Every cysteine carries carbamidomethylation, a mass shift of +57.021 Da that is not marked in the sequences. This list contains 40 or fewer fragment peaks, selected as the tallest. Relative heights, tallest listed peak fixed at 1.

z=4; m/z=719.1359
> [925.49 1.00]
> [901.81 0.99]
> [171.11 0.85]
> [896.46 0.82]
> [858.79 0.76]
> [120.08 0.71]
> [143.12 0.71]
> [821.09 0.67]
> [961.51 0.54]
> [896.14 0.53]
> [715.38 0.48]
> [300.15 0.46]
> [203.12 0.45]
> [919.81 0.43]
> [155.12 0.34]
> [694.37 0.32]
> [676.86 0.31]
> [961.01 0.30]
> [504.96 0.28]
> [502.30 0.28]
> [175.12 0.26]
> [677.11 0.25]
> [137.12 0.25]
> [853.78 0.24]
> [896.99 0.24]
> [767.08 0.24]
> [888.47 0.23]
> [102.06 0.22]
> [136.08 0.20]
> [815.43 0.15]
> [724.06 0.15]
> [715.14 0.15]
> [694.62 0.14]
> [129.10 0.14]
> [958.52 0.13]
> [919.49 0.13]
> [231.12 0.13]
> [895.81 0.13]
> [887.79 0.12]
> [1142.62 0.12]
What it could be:
#1 VAELYEEELRELRRQ[Deamidated]VEVLTNQR: low
#2 VAELYEEELRELRRQVEVLTNQ[Deamidated]R: very low
#3 VAELYEEELRELRRQVEVLTNQR isolated at M+1: very low
Protein's organism: Homo sapiens
Neutral mass: 2872.514 Da
Peaks accounted for for the leading candidate: 102.06 = imm(E), 136.08 = imm(Y), 143.12 = a2, 171.11 = b2, 175.12 = y1, 300.15 = b3, 504.96 = y12³⁺, 694.37 = y22⁴⁺, 694.62 = y22⁴⁺ M+1, 715.38 = b17³⁺, 821.09 = y19³⁺, 858.79 = y20³⁺, 901.81 = y21³⁺, 925.49 = y22³⁺, 958.52 = y8

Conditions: organism=Homo sapiens. Sample conditions: material: prostate tissue, FFPE radical prostatectomy; extract: whole cell protein extract, FASP digest; method: super-SILAC spike-in, SAX fractionation, Q Exactive. Peptides were produced with trypsin as the protease. Fragment ions were generated by HCD.